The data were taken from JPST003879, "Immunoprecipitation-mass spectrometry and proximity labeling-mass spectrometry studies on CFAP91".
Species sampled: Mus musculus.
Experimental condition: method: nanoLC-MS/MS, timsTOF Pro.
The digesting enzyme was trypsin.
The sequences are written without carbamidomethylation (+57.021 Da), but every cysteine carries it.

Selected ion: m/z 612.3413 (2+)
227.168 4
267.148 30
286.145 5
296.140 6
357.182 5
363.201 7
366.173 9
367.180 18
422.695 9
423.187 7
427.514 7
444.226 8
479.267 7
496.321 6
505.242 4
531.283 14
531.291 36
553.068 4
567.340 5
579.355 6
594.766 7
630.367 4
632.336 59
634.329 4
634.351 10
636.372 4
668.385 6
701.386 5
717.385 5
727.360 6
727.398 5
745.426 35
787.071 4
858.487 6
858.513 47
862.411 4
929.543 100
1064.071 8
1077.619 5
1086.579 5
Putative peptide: FFALLTPTWK
Reliability: near certain
Formula: C63H90N12O13
Monoisotopic mass: 1222.6750 Da
Error: -5.7 ppm
Explained intensity: 60%
Backbone bonds with an ion: 5 of 9
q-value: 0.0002
Protein: Acrosin-binding protein (Acrbp, Q3V140)
Species: Mus musculus
Order not shown by the fragments: P7-K10
Peaks accounted for:
227.168 4 ?
267.148 30 a2+
286.145 5 ?
296.140 6 ?
357.182 5 ?
363.201 7 ?
366.173 9 ?
367.180 18 ?
422.695 9 ?
423.187 7 ?
427.514 7 ?
444.226 8 ?
479.267 7 b4+
496.321 6 ?
505.242 4 ?
531.283 14 ?
531.291 36 y4+
553.068 4 ?
567.340 5 ?
579.355 6 ?
594.766 7 ?
630.367 4 ?
632.336 59 y5+
634.329 4 ?
634.351 10 ?
636.372 4 ?
668.385 6 ?
701.386 5 ?
717.385 5 ?
727.360 6 ?
727.398 5 ?
745.426 35 y6+
787.071 4 ?
858.487 6 ?
858.513 47 y7+
862.411 4 ?
929.543 100 y8+
1064.071 8 ?
1077.619 5 ?
1086.579 5 ?